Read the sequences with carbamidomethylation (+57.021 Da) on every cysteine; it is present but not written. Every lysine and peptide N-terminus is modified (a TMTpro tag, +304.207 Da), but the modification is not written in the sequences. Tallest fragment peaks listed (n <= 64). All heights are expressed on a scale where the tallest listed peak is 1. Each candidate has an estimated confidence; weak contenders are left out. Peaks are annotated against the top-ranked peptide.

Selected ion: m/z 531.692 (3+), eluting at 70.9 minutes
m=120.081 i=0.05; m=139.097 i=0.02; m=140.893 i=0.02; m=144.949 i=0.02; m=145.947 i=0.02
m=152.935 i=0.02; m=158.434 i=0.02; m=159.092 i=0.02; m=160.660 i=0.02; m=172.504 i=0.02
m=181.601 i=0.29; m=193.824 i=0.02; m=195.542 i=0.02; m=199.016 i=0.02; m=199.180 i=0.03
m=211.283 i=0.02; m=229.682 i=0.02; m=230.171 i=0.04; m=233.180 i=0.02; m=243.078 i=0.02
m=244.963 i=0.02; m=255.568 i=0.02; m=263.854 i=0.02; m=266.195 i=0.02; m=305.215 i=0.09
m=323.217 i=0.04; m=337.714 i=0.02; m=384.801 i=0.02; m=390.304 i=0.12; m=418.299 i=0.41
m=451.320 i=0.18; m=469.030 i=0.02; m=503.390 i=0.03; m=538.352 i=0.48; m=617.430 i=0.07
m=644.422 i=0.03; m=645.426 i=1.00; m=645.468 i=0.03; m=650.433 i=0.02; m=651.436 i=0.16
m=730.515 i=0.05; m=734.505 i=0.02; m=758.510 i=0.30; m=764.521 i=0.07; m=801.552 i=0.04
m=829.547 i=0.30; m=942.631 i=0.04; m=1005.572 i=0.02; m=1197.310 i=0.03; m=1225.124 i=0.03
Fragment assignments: whole tag 305.215; a1+ 390.304; b1+ 418.299; y1+ 451.320; a2+ 503.390; y2+ 538.352; a3+ 617.430; b3+ 645.426; y3+ 651.436; a4+ 730.515; b4+ 758.510; y4+ 764.521; a5+ 801.552; b5+ 829.547; b6+ 942.631
Interpretation: LLNLAIISK - 0.99
PTMs: only the fixed ones
Theoretical neutral mass: 1592.0522 Da
Organism: Mus musculus
Specificity: one end was not made by the enzyme

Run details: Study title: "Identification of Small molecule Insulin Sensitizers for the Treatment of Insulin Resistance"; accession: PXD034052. The sample comes from Mus musculus. Sample details: multiplex: pooled TMTpro-16plex channels of mixed experimental conditions. Proteolysis: trypsin. MS2 spectra: HCD, acquired on Orbitrap Eclipse.